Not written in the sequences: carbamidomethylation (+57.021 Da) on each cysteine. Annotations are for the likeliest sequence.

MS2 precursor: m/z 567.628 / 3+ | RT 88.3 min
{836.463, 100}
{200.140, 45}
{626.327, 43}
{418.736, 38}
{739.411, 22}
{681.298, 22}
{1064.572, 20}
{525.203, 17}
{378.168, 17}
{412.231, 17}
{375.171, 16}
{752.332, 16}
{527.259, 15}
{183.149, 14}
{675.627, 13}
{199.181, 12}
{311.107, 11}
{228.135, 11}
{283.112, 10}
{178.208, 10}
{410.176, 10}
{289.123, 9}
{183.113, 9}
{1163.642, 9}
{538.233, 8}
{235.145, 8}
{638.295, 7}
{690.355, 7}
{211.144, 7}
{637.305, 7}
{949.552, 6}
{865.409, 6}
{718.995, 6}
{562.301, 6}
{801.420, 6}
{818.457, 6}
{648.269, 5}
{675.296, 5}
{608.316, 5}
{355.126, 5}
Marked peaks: [(412.231, "y3"), (527.259, "y4"), (626.327, "y5"), (739.411, "y6"), (836.463, "y7"), (418.736, "y7++"), (949.552, "y8"), (1064.572, "y9"), (1163.642, "y10"), (228.135, "b2"), (375.171, "b3"), (538.233, "b4"), (637.305, "b5"), (752.332, "b6"), (865.409, "b7"), (608.316, "y5-H2O"), (818.457, "y7-H2O"), (801.420, "b7-CH4SO"), (200.140, "a2"), (183.149, "internal IP-CO"), (211.144, "internal IP"), (283.112, "internal M[Oxidation]Y-CO"), (311.107, "internal M[Oxidation]Y"), (378.168, "internal YVD"), (410.176, "internal M[Oxidation]YV"), (525.203, "internal M[Oxidation]YVD"), (562.301, "internal PIVDH"), (690.355, "internal PIVDHQ")]
Possible peptides: {"NLM[Oxidation]YVDIPIVDHQK": "99%"}
Mods: oxidation on M3; Formula: C76H121N19O23S; Intensity explained: 82%; Bonds covered: 10 of 13; Precursor neutral mass: 1699.862 Da; Residues the ladder does not order: N1-L2, H12-K14

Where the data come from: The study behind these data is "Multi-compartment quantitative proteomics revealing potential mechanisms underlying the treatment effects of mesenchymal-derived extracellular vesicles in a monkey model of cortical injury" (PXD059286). Sample source (organism): Macaca mulatta. The sample: material: depleted plasma; health: cortical injury of primary motor cortex; time: 14 days after injury (before second infusion). Enzymatic digestion was performed using trypsin. The spectra come from Orbitrap Fusion Lumos, and fragmentation was by HCD.